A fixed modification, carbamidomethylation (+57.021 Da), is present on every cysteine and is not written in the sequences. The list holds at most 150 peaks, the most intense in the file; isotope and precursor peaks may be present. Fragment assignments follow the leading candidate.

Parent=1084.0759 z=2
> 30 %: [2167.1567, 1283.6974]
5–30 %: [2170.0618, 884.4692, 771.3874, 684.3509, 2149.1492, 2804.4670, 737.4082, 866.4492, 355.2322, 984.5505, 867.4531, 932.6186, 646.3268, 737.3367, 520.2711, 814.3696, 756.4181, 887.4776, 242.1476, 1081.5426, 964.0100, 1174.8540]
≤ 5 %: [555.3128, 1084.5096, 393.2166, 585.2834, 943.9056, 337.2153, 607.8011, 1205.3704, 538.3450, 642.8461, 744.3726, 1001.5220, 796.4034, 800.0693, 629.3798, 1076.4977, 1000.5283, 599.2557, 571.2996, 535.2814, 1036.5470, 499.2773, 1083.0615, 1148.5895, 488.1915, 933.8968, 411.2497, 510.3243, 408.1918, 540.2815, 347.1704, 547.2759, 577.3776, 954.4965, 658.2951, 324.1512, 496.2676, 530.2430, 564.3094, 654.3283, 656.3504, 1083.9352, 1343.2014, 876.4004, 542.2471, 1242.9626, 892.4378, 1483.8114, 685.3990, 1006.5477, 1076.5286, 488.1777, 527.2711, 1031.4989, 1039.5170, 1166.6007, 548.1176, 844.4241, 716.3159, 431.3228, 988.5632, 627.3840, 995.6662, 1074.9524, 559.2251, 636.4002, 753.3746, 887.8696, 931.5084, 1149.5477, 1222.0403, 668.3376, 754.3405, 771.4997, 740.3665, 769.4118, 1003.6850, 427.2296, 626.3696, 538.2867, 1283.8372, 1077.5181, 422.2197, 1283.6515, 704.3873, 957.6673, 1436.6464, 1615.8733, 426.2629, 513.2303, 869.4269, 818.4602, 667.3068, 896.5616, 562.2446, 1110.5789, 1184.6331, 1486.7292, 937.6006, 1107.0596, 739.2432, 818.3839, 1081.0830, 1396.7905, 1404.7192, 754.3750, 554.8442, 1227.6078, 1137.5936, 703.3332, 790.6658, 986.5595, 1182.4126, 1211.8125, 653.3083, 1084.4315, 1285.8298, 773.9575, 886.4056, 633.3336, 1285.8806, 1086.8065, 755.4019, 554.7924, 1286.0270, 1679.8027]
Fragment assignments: 984.5505: y8, 1283.6974: y11 +PTT, 1396.7905: y12 +L, 1483.8114: y13 +S, 242.1476: b2 +QL, 355.2322: b3 +L, 426.2629: b4 +A, 555.3128: b5 +E, 684.3509: b6 +E, 771.3874: b7 +S, 884.4692: b8 +L, 954.4965: y17-H2O²⁺, 538.2867: b5-NH3, 753.3746: b7-H2O, 866.4492: b8-H2O, 1166.6007: b11-NH3, 2167.1567: prec, 408.1918: int(PFY), 668.3376: int(PFYFL), 754.3750: b7-H2O iso1, 867.4531: b8-H2O iso1
Shortlist:
1. QLLAEESLPTTPFYFLLGK (0.90)
Chemical formula: C104H159N21O29
Mass error: -11.1 ppm
Explained intensity: 38%
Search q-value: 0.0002
From protein: WD repeat-containing protein 75 (WDR75, A0A3Q1MDP7)
Position in protein: 708-726
Neutral mass: 2166.137 Da
Residues the ladder does not order: Q1-L2, P9-T11, P12-K19

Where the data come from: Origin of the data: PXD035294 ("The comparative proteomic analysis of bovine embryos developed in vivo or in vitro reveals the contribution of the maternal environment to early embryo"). The biological source of the sample is Bos taurus. Proteolytic enzyme: trypsin. For these measurements the instrument was timsTOF.